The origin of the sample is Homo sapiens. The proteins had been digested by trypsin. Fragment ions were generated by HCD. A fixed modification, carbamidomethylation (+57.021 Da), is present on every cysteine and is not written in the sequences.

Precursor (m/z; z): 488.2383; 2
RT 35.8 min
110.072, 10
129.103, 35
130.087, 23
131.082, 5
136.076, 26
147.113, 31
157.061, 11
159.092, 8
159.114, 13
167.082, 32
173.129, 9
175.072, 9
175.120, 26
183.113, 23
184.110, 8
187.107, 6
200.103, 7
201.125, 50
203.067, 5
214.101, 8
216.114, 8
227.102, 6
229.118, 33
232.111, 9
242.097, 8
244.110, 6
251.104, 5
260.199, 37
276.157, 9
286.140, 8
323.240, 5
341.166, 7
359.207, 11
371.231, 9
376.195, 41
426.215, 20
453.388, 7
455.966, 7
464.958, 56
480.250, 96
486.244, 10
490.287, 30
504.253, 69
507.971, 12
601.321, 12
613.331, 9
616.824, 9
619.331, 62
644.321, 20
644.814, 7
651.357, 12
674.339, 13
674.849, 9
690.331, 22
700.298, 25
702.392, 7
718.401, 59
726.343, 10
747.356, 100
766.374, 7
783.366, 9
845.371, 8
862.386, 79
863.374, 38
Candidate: LN(deam)GWQNSR
Estimated probability: 99%
PTMs: deamidation on N2; Formula: C41H62N14O14; Calculated mass: 974.4570 Da; Matched intensity: 33%; Bond coverage: 6 of 7; Protein's organism: Homo sapiens; Neutral mass: 974.462 Da; Stretches of unproven order: N6-S7
Matched peaks: y6 at 747.356, y7 at 862.386, y4 at 504.253, a2 at 201.125, y3 at 376.195, b2 at 229.118, y1 at 175.120, y5 at 690.331, y4-H2O at 486.244, b3 at 286.140, immonium W at 159.092